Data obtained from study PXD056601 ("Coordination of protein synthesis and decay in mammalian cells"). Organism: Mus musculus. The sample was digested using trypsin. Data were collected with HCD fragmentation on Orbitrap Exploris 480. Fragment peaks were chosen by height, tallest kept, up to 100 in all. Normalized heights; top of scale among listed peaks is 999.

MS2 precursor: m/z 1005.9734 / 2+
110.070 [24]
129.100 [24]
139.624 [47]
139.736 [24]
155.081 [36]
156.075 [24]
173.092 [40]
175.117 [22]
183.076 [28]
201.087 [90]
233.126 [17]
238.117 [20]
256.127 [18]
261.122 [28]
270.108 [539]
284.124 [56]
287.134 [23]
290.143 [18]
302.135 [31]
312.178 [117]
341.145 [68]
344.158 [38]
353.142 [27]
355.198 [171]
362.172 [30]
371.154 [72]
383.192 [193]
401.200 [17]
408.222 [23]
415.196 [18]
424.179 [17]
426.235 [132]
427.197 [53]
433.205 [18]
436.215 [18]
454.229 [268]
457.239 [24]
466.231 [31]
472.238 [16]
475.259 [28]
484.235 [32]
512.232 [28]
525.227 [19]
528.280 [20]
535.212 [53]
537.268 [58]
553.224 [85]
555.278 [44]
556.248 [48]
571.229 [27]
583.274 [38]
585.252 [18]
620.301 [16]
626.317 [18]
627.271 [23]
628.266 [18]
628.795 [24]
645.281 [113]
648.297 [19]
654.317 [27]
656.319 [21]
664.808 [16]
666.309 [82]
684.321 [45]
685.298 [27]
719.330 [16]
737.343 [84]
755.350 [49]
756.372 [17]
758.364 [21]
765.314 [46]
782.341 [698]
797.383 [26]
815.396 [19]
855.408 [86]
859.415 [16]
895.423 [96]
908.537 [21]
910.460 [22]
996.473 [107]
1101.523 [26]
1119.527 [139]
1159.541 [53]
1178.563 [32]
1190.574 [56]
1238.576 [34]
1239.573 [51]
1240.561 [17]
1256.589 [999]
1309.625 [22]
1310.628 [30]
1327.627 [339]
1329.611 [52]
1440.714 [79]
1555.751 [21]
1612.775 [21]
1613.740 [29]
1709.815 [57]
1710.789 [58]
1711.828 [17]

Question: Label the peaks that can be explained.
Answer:
- 156.075: y1
- 312.178: y2
- 556.248: y4
- 685.298: y5
- 782.341: y6
- 895.423: y7
- 996.473: y8
- 1159.541: y9
- 1256.589: y10
- 628.795: y10^2
- 1327.627: y11
- 1440.714: y12
- 1555.751: y13
- 1612.775: y14
- 1709.815: y15
- 855.408: y15^2
- 201.087: b2
- 302.135: b3
- 571.229: b6
- 684.321: b7
- 755.350: b8
- 765.314: y6-NH3
- 1238.576: y10-H2O
- 1239.573: y10-NH3
- 1309.625: y11-H2O
- 183.076: b2-H2O
- 284.124: b3-H2O
- 553.224: b6-H2O
- 666.309: b7-H2O
- 737.343: b8-H2O
- 173.092: a2
- 155.081: int(PG)
- 233.126: int(PY-CO)
- 238.117: int(TPG-H2O)
- 256.127: int(TPG)
- 261.122: int(PY)
- 270.108: int(PGD)
- 344.158: int(PYT-H2O)
- 362.172: int(PYT)
- 371.154: int(TPGD)
- 383.192: int(PGDI)
- 433.205: int(APYT)
- 454.229: int(PGDIA)
- 627.271: int(PEEDR)
- 110.070: immonium H
- 1310.628: y11-H2O iso1

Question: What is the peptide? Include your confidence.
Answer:
1) EATPGDIAPYTIPEEDRH	secure

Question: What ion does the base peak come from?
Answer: The identity of the m/z 1256.589 peak is y10: the last 10 residues (PYTIPEEDRH), charge 1+.

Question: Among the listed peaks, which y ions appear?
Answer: y1, y2, y4, y5, y6, y7, y8, y9, y10, y11, y12, y13, y14 and y15.